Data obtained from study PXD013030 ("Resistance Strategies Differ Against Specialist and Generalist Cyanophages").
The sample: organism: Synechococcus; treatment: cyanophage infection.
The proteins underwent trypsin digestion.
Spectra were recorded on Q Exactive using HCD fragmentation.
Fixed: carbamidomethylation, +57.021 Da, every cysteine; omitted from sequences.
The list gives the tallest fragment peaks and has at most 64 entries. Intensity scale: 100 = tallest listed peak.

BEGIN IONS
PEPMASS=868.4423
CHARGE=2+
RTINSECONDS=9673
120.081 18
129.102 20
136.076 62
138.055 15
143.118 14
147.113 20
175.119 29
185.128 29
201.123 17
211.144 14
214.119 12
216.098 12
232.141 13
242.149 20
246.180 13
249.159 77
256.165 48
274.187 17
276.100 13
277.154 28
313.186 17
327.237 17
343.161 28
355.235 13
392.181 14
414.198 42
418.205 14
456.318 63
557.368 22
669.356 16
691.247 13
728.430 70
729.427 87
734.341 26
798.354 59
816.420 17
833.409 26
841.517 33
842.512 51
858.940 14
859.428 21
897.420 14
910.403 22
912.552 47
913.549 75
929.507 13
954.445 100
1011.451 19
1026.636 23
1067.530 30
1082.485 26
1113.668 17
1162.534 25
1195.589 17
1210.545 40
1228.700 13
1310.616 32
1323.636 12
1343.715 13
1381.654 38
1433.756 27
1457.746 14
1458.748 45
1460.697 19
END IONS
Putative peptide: IAAVADQLGVSFTCGAR 0.99
PTMs: only the fixed ones; Theoretical neutral mass: 1734.8723 Da; Precursor mass error: -1.3 ppm; Explained intensity: 29%; Bond coverage: 10 of 16; Precursor neutral mass: 1734.870 Da; Order not fixed by the main ion series: I1-A2, S11-A16
Fragment ions:
- 175.119: y1
- 798.354: y7
- 897.420: y8
- 954.445: y9
- 1067.530: y10
- 1195.589: y11
- 1310.616: y12
- 1381.654: y13
- 185.128: b2
- 256.165: b3
- 355.235: b4
- 669.356: b7
- 327.237: a4
- 242.149: int. AAV
- 313.186: int. AAVA
- 414.198: int. VADQ
- 120.081: imm(F)